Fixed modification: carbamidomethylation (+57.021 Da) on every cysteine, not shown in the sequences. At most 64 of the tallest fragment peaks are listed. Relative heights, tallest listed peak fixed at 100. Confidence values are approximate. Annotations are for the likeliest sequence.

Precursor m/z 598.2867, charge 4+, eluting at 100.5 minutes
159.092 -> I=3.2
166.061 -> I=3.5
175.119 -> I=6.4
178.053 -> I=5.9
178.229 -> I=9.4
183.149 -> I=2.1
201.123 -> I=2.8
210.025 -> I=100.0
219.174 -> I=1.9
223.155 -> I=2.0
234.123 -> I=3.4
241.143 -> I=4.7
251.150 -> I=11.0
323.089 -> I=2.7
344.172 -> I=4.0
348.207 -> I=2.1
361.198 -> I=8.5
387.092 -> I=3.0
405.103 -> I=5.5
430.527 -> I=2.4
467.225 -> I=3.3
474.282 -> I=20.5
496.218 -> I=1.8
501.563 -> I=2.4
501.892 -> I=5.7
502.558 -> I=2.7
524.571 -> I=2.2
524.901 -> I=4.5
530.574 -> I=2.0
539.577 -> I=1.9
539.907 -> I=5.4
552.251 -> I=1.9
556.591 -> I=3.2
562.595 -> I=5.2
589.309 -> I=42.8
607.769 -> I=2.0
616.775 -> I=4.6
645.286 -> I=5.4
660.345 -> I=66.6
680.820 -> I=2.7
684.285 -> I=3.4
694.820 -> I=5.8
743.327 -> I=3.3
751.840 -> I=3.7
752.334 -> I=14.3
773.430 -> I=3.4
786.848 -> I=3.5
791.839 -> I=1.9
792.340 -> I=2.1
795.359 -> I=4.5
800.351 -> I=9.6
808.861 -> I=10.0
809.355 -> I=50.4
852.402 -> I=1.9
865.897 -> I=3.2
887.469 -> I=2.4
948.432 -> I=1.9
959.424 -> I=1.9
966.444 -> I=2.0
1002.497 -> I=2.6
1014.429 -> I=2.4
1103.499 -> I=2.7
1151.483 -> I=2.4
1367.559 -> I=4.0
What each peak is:
- y1, 175.119
- y2, 361.198
- y3, 474.282
- y4, 589.309
- y5, 660.345
- y6, 773.430
- y7, 887.469
- y8, 1002.497
- b2, 251.150
- b4, 467.225
- b9, 966.444
- b10, 1103.499
- b10++, 552.251
- b11++, 616.775
- b12++, 645.286
- b12+++, 430.527
- b13++, 694.820
- b14++, 752.334
- b14+++, 501.892
- b15++, 809.355
- b15+++, 539.907
- b16++, 865.897
- y2-NH3, 344.172
- b9-H2O, 948.432
- b11-H2O++, 607.769
- b14-H2O++, 743.327
- b15-H2O++, 800.351
- a2, 223.155
- immonium W, 159.092
Matches: {"IHTDHGGFTHEGVN[+0.9840]NIADIWR": "95%"}
Modifications: deamidation on N14
Elemental formula: C105H152N32O33
Error: -0.9 ppm
Share of listed intensity explained: 58%
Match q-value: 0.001
Residues whose order the peaks leave open: I1-H2, T3-D4, H5-T9

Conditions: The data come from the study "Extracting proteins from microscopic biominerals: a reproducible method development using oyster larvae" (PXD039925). The sample was sourced from Magallana hongkongensis. Sample details: material: larval shell; time: larva. Protease used: trypsin. MS/MS on Orbitrap Fusion Lumos, fragmentation by HCD.